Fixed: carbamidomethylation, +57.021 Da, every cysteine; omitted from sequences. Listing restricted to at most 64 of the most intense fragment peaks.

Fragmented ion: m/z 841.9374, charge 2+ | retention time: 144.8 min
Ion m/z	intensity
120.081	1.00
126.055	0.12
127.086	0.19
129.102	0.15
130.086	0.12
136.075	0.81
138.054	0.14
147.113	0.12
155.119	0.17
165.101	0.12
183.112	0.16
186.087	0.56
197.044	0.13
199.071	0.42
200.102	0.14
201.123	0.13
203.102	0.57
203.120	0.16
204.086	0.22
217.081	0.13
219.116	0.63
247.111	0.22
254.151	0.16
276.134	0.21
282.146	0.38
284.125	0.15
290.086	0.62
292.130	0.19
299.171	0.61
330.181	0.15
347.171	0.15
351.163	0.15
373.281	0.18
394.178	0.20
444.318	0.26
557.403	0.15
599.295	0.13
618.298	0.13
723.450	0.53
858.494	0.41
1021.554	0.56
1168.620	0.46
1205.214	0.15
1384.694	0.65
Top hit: QGISEFYADDIALLK
Posterior probability: 99%
Also possible: nothing close
Mods: none | Molecular formula: C77H119N17O25 | Calculated monoisotopic mass: 1681.8563 Da | Bond coverage: 9 of 14 | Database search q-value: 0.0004 | Neutral mass: 1681.860 Da | Order not fixed by the main ion series: Q1-G2, S4-E5, A8-D10
Identified fragments: 120.081 = immonium F; 129.102 = y1-H2O; 130.086 = y1-NH3; 136.075 = immonium Y; 147.113 = y1; 183.112 = internal-IS-H2O; 186.087 = b2; 199.071 = internal-SE-H2O; 201.123 = internal-IS; 217.081 = internal-SE; 282.146 = b3-NH3; 299.171 = b3; 373.281 = y3; 444.318 = y4; 557.403 = y5; 858.494 = y8; 1021.554 = y9; 1168.620 = y10; 1384.694 = y12

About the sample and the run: The enzyme used for digestion was trypsin. Instrument = Q Exactive Plus.